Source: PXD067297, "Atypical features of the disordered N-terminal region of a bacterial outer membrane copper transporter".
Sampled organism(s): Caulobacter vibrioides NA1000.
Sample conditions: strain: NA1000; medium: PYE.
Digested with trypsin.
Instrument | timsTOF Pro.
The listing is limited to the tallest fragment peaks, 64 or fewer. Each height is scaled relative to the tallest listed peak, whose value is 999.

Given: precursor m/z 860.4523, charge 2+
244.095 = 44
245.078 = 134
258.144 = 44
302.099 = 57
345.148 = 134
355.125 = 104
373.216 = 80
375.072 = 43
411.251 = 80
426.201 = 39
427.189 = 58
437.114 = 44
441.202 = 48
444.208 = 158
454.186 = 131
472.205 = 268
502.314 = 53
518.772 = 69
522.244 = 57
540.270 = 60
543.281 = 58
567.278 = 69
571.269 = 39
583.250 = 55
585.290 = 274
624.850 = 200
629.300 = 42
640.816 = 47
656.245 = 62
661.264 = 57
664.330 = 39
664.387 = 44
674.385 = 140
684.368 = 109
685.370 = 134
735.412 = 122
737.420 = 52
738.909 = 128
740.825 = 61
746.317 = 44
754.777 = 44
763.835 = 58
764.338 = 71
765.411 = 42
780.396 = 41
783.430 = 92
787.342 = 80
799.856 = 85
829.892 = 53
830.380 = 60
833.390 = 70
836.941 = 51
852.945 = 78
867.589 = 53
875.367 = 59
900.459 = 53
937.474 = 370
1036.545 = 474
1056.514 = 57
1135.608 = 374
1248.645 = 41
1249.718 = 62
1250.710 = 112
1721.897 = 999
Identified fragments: 373.216 [y3 +PTR]; 664.387 [y5 +YK]; 735.412 [y6 +A]; 937.474 [y8 +DS]; 1036.545 [y9 +V]; 518.772 [y9 2+]; 1135.608 [y10 +V]; 624.850 [y11 2+ +L]; 674.385 [y12 2+ +V]; 738.909 [y13 2+ +E]; 244.095 [b3 +AGD]; 472.205 [b5 +EV]; 585.290 [b6 +L]; 684.368 [b7 +V]; 783.430 [b8 +V]; 1056.514 [b11 +DSA]; 355.125 [b4-H2O]; 454.186 [b5-H2O]; 567.278 [b6-H2O]; 765.411 [b8-H2O]; 444.208 [a5]; 245.078 [internal-DE]; 302.099 [internal-GDE]
Ranking:
#1 AGDEVLVVDSAYKPTR (0.99)
Formula: C75H122N20O26
Error: +3.6 ppm
Explained intensity: 51%
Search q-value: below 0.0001
Organism: Caulobacter vibrioides
Order not fixed by the main ion series: A1-D3, D9-S10, Y12-K13, P14-R16